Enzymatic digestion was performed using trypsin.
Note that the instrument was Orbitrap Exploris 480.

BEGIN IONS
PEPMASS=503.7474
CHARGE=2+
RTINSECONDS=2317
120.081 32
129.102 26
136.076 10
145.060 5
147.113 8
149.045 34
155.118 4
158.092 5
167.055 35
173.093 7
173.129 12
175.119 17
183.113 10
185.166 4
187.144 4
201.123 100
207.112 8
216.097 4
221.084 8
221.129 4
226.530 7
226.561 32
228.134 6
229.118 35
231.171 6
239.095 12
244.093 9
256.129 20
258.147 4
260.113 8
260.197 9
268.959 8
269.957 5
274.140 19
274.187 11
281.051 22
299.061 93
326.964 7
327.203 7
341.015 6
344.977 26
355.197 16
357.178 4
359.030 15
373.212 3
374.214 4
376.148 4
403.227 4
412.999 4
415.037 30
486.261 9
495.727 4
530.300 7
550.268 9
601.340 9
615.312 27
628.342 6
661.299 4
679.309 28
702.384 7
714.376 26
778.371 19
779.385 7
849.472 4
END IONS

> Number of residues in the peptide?
Peptide length = 8 residues.

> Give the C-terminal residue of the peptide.
R, arginine.

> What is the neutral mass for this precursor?
1005.480 Da, the result of (m/z minus 1.00728) times 2.

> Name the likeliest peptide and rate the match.
DLVEM[+15.9949]EVR
Estimated probability: 0.99

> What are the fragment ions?
| m/z | ion |
|---|---|
| 175.119 | y(1) |
| 274.187 | y(2) |
| 403.227 | y(3) |
| 550.268 | y(4) |
| 679.309 | y(5) |
| 778.371 | y(6) |
| 229.118 | b(2) |
| 158.092 | y(1)-NH3 |
| 615.312 | y(5)-CH4SO |
| 661.299 | y(5)-H2O |
| 714.376 | y(6)-CH4SO |
| 201.123 | a(2) |

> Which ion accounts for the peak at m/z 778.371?
At m/z 778.371 the ion is y(6), which denotes the last 6 residues (VEMEVR), charge 1+.